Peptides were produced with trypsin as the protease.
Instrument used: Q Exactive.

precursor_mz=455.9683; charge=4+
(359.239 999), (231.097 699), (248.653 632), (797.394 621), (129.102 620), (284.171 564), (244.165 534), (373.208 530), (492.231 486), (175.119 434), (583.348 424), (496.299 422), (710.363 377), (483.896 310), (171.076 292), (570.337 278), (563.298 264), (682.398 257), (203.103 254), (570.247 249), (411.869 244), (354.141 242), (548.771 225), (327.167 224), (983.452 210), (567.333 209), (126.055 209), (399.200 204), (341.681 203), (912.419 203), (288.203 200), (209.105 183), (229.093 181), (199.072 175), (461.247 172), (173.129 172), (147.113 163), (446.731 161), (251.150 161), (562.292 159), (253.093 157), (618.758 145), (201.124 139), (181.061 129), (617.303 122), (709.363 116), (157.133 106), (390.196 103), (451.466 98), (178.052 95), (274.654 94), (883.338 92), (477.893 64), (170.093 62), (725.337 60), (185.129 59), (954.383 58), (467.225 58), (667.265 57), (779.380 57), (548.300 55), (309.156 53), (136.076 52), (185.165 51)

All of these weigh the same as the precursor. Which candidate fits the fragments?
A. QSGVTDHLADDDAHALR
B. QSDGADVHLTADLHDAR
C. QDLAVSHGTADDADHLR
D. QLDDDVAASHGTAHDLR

A

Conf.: 99%
What each peak is:
y3	359.239
y4^2	248.653
y7	797.394
y5^2	284.171
y9^2	492.231
y1	175.119
y4	496.299
y13^3	483.896
b11^2	570.247
y11^3	411.869
internal TDH	354.141
y10^2	548.771
y9	983.452
y5	567.333
y7^2	399.200
y6^2	341.681
y8	912.419
y2	288.203
internal AH	209.105
b2-NH3	199.072
internal VT-CO	173.129
internal HL	251.150
internal DH	253.093
b12-H2O^2	618.758
internal VT	201.124
y11^2	617.303
internal LA-CO	157.133
y7-H2O^2	390.196
p-H2O^4	451.466
y13^2	725.337
internal LA	185.129
internal TDHL	467.225
y7-H2O	779.380